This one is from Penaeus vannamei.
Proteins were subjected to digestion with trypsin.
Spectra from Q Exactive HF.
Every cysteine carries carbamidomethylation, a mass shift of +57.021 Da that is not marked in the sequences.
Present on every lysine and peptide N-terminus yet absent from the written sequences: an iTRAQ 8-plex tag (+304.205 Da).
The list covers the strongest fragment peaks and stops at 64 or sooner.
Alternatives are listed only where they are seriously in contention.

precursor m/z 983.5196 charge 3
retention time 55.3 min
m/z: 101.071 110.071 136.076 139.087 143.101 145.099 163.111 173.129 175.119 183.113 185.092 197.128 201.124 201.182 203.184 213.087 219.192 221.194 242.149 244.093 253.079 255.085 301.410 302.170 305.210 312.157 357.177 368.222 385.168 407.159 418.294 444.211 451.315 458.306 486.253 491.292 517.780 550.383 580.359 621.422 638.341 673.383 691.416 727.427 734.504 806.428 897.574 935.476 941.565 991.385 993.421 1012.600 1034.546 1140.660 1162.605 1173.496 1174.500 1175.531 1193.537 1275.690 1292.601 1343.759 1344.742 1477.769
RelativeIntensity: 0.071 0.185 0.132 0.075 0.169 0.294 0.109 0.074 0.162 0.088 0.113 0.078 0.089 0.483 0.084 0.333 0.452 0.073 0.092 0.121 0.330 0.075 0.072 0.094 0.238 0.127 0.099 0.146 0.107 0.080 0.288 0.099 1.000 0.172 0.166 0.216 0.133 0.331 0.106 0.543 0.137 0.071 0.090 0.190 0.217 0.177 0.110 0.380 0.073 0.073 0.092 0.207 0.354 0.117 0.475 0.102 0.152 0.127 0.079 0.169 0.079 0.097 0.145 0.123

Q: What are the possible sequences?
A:
1) WSLDEVQLSDMSLQDYIAVK: firm

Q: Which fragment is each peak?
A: y1 (451.32) | y3 (621.42) | b7 (1162.61) | b5 (935.48) | b6 (1034.55) | y2 (550.38) | whole tag (305.21) | y4 (734.50) | b1 (491.29) | y6 (1012.60) | b4 (806.43) | b8 (1275.69) | imm. Y (136.08) | b10 (1477.77) | internal QD (244.09) | y7 (1140.66) | y5 (897.57) | internal EVQ (357.18) | internal QLSD (444.21) | internal QL (242.15) | b3 (691.42) | internal SL (201.12) | internal SL-18 (183.11) | internal QDY (407.16) | internal SL-28 (173.13) | imm. Q (101.07)

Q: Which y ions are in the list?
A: y1, y2, y3, y4, y5, y6 and y7.

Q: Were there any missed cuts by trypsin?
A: Zero missed sites.

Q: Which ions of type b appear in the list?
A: b1, b3, b4, b5, b6, b7, b8 and b10.